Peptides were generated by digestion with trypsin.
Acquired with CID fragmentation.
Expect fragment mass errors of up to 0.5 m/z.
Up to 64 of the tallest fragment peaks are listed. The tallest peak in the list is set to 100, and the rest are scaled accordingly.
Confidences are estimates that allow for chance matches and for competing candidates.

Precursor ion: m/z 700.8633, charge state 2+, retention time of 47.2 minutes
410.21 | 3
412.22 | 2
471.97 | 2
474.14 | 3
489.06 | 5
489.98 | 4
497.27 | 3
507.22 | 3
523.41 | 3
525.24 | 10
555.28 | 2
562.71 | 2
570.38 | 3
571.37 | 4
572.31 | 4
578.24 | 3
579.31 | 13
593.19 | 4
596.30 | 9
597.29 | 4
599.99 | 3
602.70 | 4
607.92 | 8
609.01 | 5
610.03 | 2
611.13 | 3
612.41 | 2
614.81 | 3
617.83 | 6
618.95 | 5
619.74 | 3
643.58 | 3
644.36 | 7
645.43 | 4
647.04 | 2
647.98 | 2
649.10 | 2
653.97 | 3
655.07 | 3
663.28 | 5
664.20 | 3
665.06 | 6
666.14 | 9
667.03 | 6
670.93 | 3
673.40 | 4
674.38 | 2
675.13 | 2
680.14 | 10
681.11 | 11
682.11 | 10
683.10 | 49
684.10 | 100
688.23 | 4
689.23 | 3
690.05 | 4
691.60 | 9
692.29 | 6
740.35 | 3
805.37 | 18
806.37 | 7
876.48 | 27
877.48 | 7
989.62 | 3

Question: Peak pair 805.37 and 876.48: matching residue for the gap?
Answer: The residue mass of alanine (A) is 71.04, which matches the gap of 71.11.

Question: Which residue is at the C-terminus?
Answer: It is arginine (R).

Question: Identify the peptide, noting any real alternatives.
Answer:
* DAGPAIAPVSYPSR (almost certain)

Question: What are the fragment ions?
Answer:
- 412.22: b5
- 497.27: a6
- 507.22: b6-H2O
- 525.24: b6
- 578.24: b7-H2O
- 579.31: y11^2+
- 596.30: b7
- 597.29: b7 M+1
- 691.60: prec-H2O^2+
- 805.37: y7
- 806.37: y7 M+1
- 876.48: y8
- 877.48: y8 M+1

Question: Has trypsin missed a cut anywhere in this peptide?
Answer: No.

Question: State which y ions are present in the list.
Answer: y7, y8 and y11.

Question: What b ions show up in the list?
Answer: b5, b6 and b7.

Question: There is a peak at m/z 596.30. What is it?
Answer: The identity of the m/z 596.30 peak is b7: the first 7 residues (DAGPAIA), charge 1+.